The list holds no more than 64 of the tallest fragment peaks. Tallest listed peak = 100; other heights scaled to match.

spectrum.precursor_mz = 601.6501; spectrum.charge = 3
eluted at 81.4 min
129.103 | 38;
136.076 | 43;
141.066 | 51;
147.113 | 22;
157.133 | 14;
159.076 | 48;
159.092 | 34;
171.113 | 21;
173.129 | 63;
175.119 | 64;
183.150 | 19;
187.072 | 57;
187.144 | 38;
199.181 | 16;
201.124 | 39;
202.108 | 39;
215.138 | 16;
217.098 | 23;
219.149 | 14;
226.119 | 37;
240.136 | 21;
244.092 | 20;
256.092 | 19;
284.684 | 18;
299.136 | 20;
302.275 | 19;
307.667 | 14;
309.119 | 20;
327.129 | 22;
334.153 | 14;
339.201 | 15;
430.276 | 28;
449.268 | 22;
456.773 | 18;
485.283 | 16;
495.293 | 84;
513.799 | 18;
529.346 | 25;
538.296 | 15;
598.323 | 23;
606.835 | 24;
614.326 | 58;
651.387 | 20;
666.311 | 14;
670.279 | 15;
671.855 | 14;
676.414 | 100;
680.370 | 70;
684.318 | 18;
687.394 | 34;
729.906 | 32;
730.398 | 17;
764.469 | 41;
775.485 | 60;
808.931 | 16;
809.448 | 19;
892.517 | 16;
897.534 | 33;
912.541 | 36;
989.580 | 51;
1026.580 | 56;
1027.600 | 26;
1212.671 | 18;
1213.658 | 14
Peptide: ADGTVFWNHVFVAALR (prob. 99%)
Mods: none | Elemental formula: C85H123N23O21 | Backbone bonds with an ion: 12 of 15 | Protein match: Aureochrome 2 (AUR2, D8LE91) | Protein positions: 352-367 | Organism: Ectocarpus siliculosus | Neutral mass: 1801.928 Da
Fragment matches: {"159.076": "a2", "159.092": "immonium W", "171.113": "int(VA)", "173.129": "int(TV-CO)", "175.119": "y1", "187.072": "b2", "201.124": "int(TV)", "244.092": "b3", "327.129": "b4-H2O", "334.153": "int(FW)", "430.276": "y4", "456.773": "y8++", "513.799": "y9++", "529.346": "y5", "598.323": "y10-NH3++", "606.835": "y10++", "671.855": "y11-NH3++", "676.414": "y6", "680.370": "y11++", "729.906": "y12++", "775.485": "y7", "808.931": "y14++", "912.541": "y8", "1026.580": "y9", "1212.671": "y10"}

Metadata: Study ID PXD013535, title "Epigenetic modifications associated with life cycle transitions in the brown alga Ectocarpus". Species of origin: Ectocarpus siliculosus. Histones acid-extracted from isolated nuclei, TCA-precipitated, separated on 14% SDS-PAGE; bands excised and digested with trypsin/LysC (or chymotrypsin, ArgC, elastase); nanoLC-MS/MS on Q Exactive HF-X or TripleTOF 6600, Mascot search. Sample conditions: strain: Ec32; material: histones from isolated nuclei; extract: acid-extracted histones, SDS-PAGE gel band, protease digest. Proteins were digested with trypsin. Note that the data were acquired on Q Exactive HF-X with HCD fragmentation.